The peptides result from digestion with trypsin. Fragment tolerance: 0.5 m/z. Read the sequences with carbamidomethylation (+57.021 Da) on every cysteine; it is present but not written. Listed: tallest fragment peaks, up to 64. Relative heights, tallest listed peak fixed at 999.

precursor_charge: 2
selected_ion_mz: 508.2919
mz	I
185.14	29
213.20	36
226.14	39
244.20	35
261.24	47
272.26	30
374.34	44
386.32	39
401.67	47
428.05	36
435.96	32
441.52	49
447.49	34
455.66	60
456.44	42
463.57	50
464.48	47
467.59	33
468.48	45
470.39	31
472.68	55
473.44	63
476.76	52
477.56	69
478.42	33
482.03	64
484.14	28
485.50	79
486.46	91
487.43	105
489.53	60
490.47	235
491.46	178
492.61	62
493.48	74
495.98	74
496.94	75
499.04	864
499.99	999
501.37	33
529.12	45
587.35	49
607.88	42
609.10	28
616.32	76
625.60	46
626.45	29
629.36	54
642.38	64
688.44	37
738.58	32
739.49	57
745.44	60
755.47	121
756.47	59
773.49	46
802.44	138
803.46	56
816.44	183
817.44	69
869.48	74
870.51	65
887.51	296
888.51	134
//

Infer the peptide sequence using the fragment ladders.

From precursor m/z 508.2919 and charge 2+, the neutral mass comes to 1014.569 Da.

Reading the y ions from the C-terminus, with water plus a proton (19.018) as the start:
y2 261.24: +242.22 = perhaps E + L/I, or K/Q + N (order unknown)
y3 374.34: +113.10 = L/I
y4 487.43: +113.09 = L/I
y5 616.32: +128.89 = E
y6 745.44: +129.12 = E
y7 816.44: +71.00 = A
y8 887.51: +71.07 = A
Subtract the last y ion from the whole peptide (MH+): 128.07 = K/Q

Start at 1.007 (a proton) and follow the b series from the N-terminus:
b? 642.38: +641.37 = a gap of unknown composition
b? 755.47: +113.09 = L/I
Last b ion to whole peptide (MH+, less water): 242.10 = perhaps E + L/I, or K/Q + N (order unknown)

These steps get as far as (K/Q)AAEELL[242.22 Da], leaving the gaps open. Leu and Ile weigh the same, so both are written L.

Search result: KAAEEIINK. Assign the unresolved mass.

The gap of 242.22 is NK, calculated 242.138.
Calculated mass 1014.571 Da; observed 1014.569 Da.

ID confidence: firm, 99%
What each peak is: 261.24 (y2), 374.34 (y3), 487.43 (y4), 499.04 (prec-H2O^2+), 616.32 (y5), 642.38 (b6), 745.44 (y6), 755.47 (b7), 756.47 (b7 iso1), 816.44 (y7), 817.44 (y7 iso1), 887.51 (y8), 888.51 (y8 iso1)